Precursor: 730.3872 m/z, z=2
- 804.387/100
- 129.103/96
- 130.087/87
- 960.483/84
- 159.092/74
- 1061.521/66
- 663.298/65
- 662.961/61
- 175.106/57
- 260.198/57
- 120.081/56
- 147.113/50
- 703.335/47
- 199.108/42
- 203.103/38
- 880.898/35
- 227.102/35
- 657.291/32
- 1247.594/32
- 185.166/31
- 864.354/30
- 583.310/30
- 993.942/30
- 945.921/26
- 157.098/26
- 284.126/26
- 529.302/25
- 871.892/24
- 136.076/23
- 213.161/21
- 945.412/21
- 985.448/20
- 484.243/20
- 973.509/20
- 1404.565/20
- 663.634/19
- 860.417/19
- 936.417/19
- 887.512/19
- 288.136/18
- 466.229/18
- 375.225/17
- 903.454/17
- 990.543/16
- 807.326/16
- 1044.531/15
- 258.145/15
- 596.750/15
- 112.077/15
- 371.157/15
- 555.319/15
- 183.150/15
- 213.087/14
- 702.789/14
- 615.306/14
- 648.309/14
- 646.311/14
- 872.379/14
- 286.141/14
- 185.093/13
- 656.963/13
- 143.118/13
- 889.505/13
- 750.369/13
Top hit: VLWTGVTGGGDELR
Reliability: 0.99
Alternative assignments: nothing close
PTMs: none | Calculated mass: 1458.7467 Da | Error: +9.0 ppm | Protein match: RNA 2',3'-cyclic phosphodiesterase (SAMN02745219_00015, A0A1M6A5I0) | Neutral mass: 1458.760 Da | Residues whose order the peaks leave open: V1-L2, G9-R14
Annotated peaks: 646.311: y6, 703.335: y7, 804.387: y8, 903.454: y9, 960.483: y10, 1061.521: y11, 1247.594: y12, 213.161: b2, 615.306: y12-H2O^2+, 185.166: a2, 258.145: int(TGV), 159.092: immonium W
Probable second peptide in the scan: LGDMALEAMPGVEK [z=2] - 147.113: y1, 286.141: b3, 375.225: y3, 529.302: y5, 860.417: y8

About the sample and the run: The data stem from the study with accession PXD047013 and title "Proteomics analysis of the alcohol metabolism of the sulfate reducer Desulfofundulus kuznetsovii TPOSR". The sample was taken from Desulfofundulus sp. TPOSR. Enzymatic digestion was performed using trypsin. MS instrument: Orbitrap Exploris 480 | fragmentation: HCD.